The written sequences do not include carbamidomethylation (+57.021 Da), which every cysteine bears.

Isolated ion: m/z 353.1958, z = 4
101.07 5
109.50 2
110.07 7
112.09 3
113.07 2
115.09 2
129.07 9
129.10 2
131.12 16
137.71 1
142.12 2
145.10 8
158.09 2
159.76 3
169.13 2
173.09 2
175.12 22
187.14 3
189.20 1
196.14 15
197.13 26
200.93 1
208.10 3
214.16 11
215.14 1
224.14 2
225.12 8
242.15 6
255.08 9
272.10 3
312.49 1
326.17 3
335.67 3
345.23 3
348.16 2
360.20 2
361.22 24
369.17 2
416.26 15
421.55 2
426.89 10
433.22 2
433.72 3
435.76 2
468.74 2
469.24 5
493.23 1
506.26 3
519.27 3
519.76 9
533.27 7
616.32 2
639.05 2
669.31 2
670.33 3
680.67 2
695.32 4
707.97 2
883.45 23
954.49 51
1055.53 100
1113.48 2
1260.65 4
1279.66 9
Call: LQITAGRHGDSVR, 99%
PTMs: none
Mass error: +0.4 ppm
Explained intensity: 74%
Source protein: Keratin, type II cytoskeletal 1 (KRT1, P04264)
Location: 380-392
Organism: Homo sapiens
Neutral mass: 1408.754 Da
Residues the ladder does not order: L1-Q2, G6-R7, G9-D10, S11-V12
Labelled peaks: 101.07 immonium Q, 110.07 immonium H, 112.09 immonium R-NH3, 129.07 int. AG, 145.10 int. TA-CO, 158.09 y1-NH3+, 173.09 int. TA, 175.12 y1+, 187.14 int. IT-CO, 197.13 int. IT-H2O, 214.16 a2+, 215.14 int. IT, 224.14 b2-H2O+, 225.12 b2-NH3+, 242.15 b2+, 335.67 y6++, 361.22 y3+, 433.22 y8-H2O++, 433.72 y8-NH3++, 468.74 y9-H2O++, 469.24 y9-NH3++, 519.27 y10-H2O++, 519.76 y10-NH3++, 533.27 y5+, 670.33 y6+, 883.45 y8+, 954.49 y9+, 1055.53 y10+, 1279.66 y12-NH3+

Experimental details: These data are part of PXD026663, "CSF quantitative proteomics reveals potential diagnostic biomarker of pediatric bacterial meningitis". The biological source of the sample is Homo sapiens. Recorded for this sample: material: cerebrospinal fluid. Digestion protease: trypsin. Note that the instrument was Q Exactive. Note that fragments of known charge are reported as if singly charged.